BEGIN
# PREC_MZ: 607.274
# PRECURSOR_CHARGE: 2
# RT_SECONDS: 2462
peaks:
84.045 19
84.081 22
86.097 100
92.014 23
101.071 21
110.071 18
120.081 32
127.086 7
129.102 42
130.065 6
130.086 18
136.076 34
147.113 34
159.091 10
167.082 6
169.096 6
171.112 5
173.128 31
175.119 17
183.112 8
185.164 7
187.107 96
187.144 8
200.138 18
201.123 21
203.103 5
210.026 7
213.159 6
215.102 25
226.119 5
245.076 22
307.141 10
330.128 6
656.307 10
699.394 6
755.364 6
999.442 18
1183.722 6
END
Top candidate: DVDEVTTFC(+57.02)K (firm)
Mods: carbamidomethylation on C9
Elemental formula: C51H80N12O20S
Matched intensity: 46%
Cleavages seen: 6 of 9
Organism: Phaeocystis antarctica
Neutral mass: 1212.533 Da
Order not shown by the fragments: D1-V2, T6-F8
Fragment annotation: y(1) = 147.113 | y(2) = 307.141 | y(5) = 656.307 | y(6) = 755.364 | y(8) = 999.442 | b(2) = 215.102 | b(3) = 330.128 | y(1)-18 = 129.102 | y(1)-17 = 130.086 | a(2) = 187.107 | imm. E-18 = 84.045 | imm. K-17 = 84.081 | imm. F = 120.081

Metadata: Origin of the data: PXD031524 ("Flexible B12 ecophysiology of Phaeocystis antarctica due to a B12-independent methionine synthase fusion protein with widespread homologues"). The sample material stems from Phaeocystis antarctica. Protease used: trypsin. Source instrument: Q Exactive.